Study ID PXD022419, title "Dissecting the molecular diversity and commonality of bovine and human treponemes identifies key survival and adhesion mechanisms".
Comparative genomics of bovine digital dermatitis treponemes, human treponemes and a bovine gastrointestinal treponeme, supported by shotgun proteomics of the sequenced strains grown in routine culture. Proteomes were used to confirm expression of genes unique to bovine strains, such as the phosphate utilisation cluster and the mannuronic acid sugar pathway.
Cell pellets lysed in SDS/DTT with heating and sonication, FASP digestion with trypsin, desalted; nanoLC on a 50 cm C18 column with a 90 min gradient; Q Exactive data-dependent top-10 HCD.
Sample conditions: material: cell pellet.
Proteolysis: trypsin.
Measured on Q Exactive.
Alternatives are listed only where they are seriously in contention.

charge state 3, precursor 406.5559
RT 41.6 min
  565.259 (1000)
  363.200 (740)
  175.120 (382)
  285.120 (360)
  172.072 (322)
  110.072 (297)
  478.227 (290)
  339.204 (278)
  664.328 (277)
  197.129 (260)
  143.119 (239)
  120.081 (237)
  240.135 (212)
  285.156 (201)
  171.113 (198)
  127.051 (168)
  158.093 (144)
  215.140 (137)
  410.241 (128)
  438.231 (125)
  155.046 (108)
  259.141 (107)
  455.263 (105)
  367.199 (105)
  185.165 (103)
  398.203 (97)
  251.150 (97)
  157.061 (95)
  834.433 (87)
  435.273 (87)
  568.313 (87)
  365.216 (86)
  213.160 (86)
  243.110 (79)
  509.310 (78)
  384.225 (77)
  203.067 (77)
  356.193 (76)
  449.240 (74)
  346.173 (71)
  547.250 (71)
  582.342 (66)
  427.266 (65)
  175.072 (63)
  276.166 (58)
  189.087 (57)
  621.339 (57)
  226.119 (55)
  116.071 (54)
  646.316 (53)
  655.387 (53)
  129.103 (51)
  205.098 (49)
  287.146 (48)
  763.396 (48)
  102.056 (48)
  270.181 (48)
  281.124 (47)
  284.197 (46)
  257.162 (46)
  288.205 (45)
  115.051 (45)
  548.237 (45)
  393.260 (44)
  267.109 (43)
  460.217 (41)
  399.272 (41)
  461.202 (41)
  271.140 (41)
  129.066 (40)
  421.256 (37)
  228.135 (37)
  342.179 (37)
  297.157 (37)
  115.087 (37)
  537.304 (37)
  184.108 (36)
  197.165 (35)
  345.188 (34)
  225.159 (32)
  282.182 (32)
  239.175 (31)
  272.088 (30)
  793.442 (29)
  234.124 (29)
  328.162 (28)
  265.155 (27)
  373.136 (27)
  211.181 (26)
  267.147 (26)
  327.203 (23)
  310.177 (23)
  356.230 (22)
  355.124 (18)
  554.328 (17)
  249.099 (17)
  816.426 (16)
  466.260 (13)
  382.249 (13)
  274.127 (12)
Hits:
1. GNLVAVVSDSTR, probability 0.99
Calculated monoisotopic mass: 1216.6412 Da; Precursor error: +3.9 ppm; Bond coverage: 10 of 11; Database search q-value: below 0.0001; Observed mass: 1216.646 Da; Order not fixed by the main ion series: G1-N2
Peaks accounted for:
565.26 → y5
363.20 → y3
175.12 → y1
172.07 → b2
478.23 → y4
664.33 → y6
143.12 → internal VA-CO
285.16 → b3
171.11 → internal VA
158.09 → y1-NH3
155.05 → b2-NH3
259.14 → y2-NH3
455.26 → b5
367.20 → b4-NH3
185.17 → internal LV-CO
834.43 → y8
213.16 → internal LV
384.23 → b4
203.07 → internal SD
346.17 → y3-NH3
547.25 → y5-H2O
427.27 → a5
175.07 → internal SD-CO
276.17 → y2
189.09 → internal ST
646.32 → y6-H2O
763.40 → y7
270.18 → internal VAV
284.20 → internal LVA
257.16 → a3
548.24 → y5-NH3
460.22 → y4-H2O
461.20 → y4-NH3
228.14 → internal NL
537.30 → b6-NH3
345.19 → y3-H2O
267.15 → b3-H2O
327.20 → internal NLV
356.23 → a4
554.33 → b6
816.43 → y8-H2O
274.13 → y5-H2O 2+